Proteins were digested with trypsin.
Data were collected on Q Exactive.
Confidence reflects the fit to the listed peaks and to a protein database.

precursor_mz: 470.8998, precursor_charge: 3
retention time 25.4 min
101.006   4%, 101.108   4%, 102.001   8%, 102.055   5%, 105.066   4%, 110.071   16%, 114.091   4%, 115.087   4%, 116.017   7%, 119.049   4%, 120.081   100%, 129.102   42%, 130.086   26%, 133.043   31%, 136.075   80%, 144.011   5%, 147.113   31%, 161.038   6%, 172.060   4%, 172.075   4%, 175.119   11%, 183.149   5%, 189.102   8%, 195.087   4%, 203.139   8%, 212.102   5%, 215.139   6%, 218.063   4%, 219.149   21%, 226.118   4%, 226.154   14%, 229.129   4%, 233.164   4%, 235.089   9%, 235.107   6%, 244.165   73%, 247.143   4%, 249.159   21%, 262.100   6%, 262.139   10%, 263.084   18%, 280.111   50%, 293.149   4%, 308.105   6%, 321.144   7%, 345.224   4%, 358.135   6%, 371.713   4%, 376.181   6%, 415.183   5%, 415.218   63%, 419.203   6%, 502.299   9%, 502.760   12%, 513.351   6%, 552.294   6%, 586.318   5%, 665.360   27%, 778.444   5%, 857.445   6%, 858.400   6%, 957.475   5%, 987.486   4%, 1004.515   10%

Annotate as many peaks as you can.
147.113 y_1 +K; 262.139 y_2 +D; 376.181 y_3 +N; 586.318 y_5 +PI; 371.713 y_6^2+ +R; 857.445 y_7 +D; 1004.515 y_8 +F; 502.760 y_8^2+; 552.294 y_9^2+ +V; 308.105 b_2 +C(+57.02)F; 129.102 y_1-18; 130.086 y_1-17; 987.486 y_8-17; 133.043 a_1; 280.111 a_2; 419.203 internal FDR; 101.108 imm. K; 120.081 imm. F

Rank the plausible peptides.
C(+57.02)FVFDRPINDK (99%)

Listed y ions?
y1, y2, y3, y5, y6, y7, y8 and y9.

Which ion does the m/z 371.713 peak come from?
m/z 371.713, ion y_6^2+, the last 6 residues (RPINDK), charge 2+.

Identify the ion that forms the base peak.
You are looking at imm. F at m/z 120.081, which corresponds to the immonium ion of phenylalanine.

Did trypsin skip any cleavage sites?
It has none.